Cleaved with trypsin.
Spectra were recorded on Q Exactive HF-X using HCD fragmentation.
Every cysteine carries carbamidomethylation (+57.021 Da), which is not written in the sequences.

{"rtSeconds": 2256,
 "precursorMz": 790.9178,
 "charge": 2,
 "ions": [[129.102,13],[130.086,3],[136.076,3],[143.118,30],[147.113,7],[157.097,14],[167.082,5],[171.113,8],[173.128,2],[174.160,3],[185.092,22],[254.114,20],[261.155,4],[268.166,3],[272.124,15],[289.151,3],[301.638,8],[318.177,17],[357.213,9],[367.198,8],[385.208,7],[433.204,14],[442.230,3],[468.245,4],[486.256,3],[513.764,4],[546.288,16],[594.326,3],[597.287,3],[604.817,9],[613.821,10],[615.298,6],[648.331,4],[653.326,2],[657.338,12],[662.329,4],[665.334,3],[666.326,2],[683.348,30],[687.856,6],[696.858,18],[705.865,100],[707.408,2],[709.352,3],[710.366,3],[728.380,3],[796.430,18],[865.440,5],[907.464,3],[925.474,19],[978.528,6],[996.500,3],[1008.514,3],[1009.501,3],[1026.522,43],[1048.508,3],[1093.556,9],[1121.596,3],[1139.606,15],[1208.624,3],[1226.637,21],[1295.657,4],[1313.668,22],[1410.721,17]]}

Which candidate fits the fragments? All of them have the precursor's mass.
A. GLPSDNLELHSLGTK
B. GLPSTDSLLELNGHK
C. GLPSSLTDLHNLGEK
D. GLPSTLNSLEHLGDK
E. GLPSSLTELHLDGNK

GLPSSLTELHLDGNK, listed as E.

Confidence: secure
Fragment annotation:
y1-H2O+: 129.102
y1-NH3+: 130.086
a2+: 143.118
y1+: 147.113
internal-PS-CO: 157.097
internal-PS-H2O: 167.082
b2+: 171.113
internal-PS: 185.092
internal-PSS-H2O: 254.114
y2+: 261.155
b3+: 268.166
internal-PSS: 272.124
y3+: 318.177
internal-LPSS: 385.208
y4+: 433.204
b5+: 442.230
internal-PSSLT: 486.256
y9++: 513.764
y5+: 546.288
y11-H2O++: 604.817
y11++: 613.821
internal-PSSLTE: 615.298
y12-H2O++: 648.331
y12++: 657.338
y6-H2O+: 665.334
y6-NH3+: 666.326
y6+: 683.348
y13-H2O++: 696.858
y13++: 705.865
b14-NH3++: 709.352
y7+: 796.430
y8-H2O+: 907.464
y8+: 925.474
y9-H2O+: 1008.514
y9-NH3+: 1009.501
y9+: 1026.522
y10-H2O+: 1121.596
y10+: 1139.606
y11-H2O+: 1208.624
y11+: 1226.637
y12-H2O+: 1295.657
y12+: 1313.668
y13+: 1410.721